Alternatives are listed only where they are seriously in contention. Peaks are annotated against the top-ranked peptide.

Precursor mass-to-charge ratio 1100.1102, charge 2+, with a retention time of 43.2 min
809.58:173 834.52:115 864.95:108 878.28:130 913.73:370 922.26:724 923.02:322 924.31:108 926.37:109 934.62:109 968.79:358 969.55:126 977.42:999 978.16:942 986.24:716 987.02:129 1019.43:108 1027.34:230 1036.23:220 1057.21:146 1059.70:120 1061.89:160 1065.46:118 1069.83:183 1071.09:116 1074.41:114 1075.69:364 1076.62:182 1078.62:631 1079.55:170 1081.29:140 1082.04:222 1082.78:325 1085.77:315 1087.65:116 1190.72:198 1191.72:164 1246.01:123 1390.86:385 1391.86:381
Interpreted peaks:
y7 834.52
y9 1075.69
y10 1190.72
y12 1390.86
y16 2+ 922.26
y17 2+ 986.24
b7 or y14 2+ 809.58
b8-H2O or b15 2+ 878.28
y9 13C 1076.62
y10 13C 1191.72
y12 13C 1391.86
Candidates: {"LDQPQNISIDKINQFLKGK": "very high"}
Modifications: none; Molecular formula: C98H163N27O30; Monoisotopic mass: 2198.2059 Da; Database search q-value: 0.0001

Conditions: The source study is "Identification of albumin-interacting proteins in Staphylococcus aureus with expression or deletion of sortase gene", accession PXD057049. Species of origin: Staphylococcus aureus. Experimental condition: genotype: wild type; treatment: albumin bait; extract: albumin pull-down. Digested with trypsin. Acquisition details: instrument LTQ Orbitrap Elite, fragmentation CID. The fragment scans are low resolution (about ±0.5 m/z).